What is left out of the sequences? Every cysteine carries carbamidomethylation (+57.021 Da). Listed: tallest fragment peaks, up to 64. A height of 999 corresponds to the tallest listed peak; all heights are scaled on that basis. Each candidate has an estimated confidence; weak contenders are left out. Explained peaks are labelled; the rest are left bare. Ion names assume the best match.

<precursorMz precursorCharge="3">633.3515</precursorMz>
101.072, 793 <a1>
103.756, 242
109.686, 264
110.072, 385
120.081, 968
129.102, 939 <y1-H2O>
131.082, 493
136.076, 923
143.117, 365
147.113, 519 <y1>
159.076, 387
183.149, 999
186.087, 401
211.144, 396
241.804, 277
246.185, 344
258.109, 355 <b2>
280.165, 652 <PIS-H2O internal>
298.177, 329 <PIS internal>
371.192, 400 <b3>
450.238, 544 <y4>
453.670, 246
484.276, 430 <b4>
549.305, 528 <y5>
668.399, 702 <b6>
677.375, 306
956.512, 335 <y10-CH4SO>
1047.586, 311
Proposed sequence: QELLIAPISAGQQVGM(+15.99)VK, 0.99
Modifications: oxidation on M16 | Precursor error: -0.8 ppm | Bonds covered: 7 of 17 | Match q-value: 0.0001 | Protein: serine-type D-Ala-D-Ala carboxypeptidase (dac, Q0KEW8) | Location: 343-360 | Species: Cupriavidus necator

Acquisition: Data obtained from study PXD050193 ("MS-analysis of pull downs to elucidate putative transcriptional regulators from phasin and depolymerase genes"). Taxonomy: Cupriavidus necator H16. Sample conditions: strain: Re2058/pCB113 (derived from H16); material: promoter pull-down eluate from crude protein extract; medium: mineral salts medium with canola oil and urea; treatment: promoter DNA pull-down. Enzyme used for proteolysis: trypsin. Spectra were acquired on Q Exactive HF. Processing: isotope clusters collapsed and converted to charge 1; other peaks left as measured.